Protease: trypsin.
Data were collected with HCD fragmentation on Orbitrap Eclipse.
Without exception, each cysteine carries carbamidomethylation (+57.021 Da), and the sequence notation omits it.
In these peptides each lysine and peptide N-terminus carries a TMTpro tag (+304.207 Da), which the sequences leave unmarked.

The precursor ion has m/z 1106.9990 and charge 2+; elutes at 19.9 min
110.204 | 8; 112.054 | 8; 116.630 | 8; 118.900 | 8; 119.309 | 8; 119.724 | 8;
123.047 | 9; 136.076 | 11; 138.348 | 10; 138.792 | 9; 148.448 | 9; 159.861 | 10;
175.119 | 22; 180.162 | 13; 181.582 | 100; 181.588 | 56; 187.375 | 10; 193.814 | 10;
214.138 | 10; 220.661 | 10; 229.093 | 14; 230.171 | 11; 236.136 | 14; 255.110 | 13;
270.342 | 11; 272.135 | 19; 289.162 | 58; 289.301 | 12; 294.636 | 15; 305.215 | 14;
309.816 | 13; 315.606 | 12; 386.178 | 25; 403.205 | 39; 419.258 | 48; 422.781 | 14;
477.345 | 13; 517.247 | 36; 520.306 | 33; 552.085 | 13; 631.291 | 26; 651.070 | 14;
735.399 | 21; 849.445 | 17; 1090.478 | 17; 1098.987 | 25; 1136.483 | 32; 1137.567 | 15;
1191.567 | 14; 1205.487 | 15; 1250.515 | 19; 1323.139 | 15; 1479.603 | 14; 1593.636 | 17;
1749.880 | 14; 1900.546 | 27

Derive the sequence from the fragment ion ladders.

With m/z 1106.9990 and charge 2+, the precursor has a neutral mass of 2211.983 Da.

Reading from the C-terminal end, the y series starts at water plus a proton (19.018):
y1 175.119: +156.101 = R
y2 289.162: +114.043 = N
y3 403.205: +114.043 = N
y4 517.247: +114.042 = N
y5 631.291: +114.044 = N
y? 1136.483: +505.192 = a gap of unknown composition
Spacing between the final y ion and MH+: 1076.51 = a gap of unknown composition

Stepping through the b ions from the N-terminus, beginning from a proton (1.007):
b1 419.258: +418.251 = N with the terminal +304.21
b2 520.306: +101.048 = T
b4 735.399: +215.093 = a gap that fits N + T, or Q + S (order open)
b5 849.445: +114.046 = N
b? 1191.567: +342.122 = a gap of unknown composition

From b 849.445, y 1136.483 and the neutral mass: 228.07 = perhaps N + N
From b 1191.567, y 1136.483 and the neutral mass: 114.05 = N
From b 1191.567, y 631.291 and the neutral mass: 391.14 = a gap of unknown composition

Together the steps give NT<gap 215.093>N<gap 228.07>N<gap 391.14>NNNNR, with each open stretch written as its mass.

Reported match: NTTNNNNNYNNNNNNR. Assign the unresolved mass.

215.093 = TN (calculated 215.091)
228.07 = NN (calculated 228.086)
391.14 = YNN (calculated 391.149)
Calculated mass 2211.993 Da; observed 2211.983 Da.

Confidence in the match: 99%
Interpreted peaks: 175.119 (y1 +R), 289.162 (y2 +N), 403.205 (y3 +N), 517.247 (y4 +N), 631.291 (y5 +N), 1136.483 (y9), 419.258 (b1 +N), 520.306 (b2 +T), 735.399 (b4 +TN), 849.445 (b5 +N), 1191.567 (b8 +NNN), 272.135 (y2-NH3), 386.178 (y3-NH3), 136.076 (immonium Y), 305.215 (intact tag)